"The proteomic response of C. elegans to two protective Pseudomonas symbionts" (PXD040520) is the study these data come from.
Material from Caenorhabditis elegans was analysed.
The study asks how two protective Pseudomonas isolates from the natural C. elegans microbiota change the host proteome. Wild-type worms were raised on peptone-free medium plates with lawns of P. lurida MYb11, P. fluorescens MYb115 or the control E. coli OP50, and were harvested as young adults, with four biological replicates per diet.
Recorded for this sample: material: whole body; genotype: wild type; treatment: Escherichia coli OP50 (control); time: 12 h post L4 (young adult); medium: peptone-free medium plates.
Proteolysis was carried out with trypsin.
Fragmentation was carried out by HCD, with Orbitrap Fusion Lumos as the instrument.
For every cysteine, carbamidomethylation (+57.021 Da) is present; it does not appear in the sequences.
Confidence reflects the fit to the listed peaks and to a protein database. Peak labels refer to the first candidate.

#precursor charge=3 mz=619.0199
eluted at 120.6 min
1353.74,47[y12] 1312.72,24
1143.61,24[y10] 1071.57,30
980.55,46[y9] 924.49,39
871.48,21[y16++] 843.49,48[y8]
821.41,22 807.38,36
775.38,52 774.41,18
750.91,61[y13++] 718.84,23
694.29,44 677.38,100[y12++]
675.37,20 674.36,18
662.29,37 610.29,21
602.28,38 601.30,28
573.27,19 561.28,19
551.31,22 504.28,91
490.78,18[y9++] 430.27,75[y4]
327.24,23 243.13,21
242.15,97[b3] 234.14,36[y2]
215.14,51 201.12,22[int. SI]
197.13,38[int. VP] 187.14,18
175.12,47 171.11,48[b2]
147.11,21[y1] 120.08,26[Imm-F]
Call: IGAIFPLYHSINVPVSK [0.99]
PTMs: none
Molecular formula: C89H139N21O22
Cleavages seen: 11 of 16
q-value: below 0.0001
Taxon: Caenorhabditis elegans
Neutral mass: 1854.038 Da